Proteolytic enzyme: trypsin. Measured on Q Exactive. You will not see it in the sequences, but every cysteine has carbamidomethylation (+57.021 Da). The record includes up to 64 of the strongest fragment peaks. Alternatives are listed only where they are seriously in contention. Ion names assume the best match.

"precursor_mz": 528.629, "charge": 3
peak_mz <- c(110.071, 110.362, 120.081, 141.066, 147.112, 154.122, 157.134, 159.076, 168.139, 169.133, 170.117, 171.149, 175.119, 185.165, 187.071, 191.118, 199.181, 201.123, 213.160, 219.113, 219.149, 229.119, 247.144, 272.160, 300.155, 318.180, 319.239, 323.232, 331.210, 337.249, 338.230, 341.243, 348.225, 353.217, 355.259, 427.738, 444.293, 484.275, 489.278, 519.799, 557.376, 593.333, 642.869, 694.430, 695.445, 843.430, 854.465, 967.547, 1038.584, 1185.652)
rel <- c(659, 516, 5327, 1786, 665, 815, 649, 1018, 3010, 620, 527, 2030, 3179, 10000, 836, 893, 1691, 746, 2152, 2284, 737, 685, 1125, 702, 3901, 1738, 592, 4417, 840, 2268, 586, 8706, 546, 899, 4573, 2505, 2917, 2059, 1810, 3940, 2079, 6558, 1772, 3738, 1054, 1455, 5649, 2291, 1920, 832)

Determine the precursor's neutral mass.
With 1.00728 as the proton mass, (m/z − 1.00728) × 3 = 1582.865 Da.

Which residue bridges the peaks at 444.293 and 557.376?
The gap amounts to 113.083; the matching residue is leucine or isoleucine (L/I) at residue mass 113.084.

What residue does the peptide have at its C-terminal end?
The residue is arginine (R).

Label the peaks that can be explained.
y1+ 175.12, y3+ 331.21, y4+ 444.29, y5+ 557.38, y6+ 694.43, y7+ 854.47, y7++ 427.74, y8+ 967.55, y8++ 484.28, y9+ 1038.58, y9++ 519.80, y10+ 1185.65, y10++ 593.33, y11++ 642.87, b2+ 187.07, b3+ 300.16, a2+ 159.08, a3+ 272.16, internal LV-CO 185.17, internal FA-CO 191.12, internal DL-CO 201.12, internal LV 213.16, internal FA 219.11, internal VF-CO 219.15, internal DL 229.12, internal VF 247.14, internal VFA 318.18, H immonium 110.07, F immonium 120.08

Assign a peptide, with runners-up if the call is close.
ADLVFAICHLLGVR (confidence 99%)

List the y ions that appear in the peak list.
y1, y3, y4, y5, y6, y7, y8, y9, y10 and y11.